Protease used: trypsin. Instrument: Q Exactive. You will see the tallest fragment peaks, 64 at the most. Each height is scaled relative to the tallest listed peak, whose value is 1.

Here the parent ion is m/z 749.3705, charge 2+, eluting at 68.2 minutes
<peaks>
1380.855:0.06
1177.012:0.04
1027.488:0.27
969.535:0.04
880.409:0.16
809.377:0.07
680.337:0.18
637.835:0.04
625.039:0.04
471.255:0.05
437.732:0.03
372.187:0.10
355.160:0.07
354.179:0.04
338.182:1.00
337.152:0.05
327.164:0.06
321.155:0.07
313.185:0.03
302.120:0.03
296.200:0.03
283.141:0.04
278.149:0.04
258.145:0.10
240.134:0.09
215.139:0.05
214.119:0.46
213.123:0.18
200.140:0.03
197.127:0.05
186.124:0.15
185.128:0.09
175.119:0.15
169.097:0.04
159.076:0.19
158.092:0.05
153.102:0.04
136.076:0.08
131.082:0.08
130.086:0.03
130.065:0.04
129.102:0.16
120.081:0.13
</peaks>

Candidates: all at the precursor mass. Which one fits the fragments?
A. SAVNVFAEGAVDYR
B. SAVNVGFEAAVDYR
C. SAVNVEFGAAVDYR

A
The b and y ions that match come to 10 for A, 7 for B and 7 for C.

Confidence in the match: confident
What each peak is: y1 (175.119), y2 (338.182), y6 (680.337), y7 (809.377), y8 (880.409), y9 (1027.488), b2 (159.076), b3 (258.145), b4 (372.187), b5 (471.255), y1-17 (158.092), y2-17 (321.155), b3-18 (240.134), b4-18 (354.179), b4-17 (355.160), a2 (131.082), int VN-28 (186.124), int VN (214.119), int VNV (313.185), immonium F (120.081), immonium Y (136.076)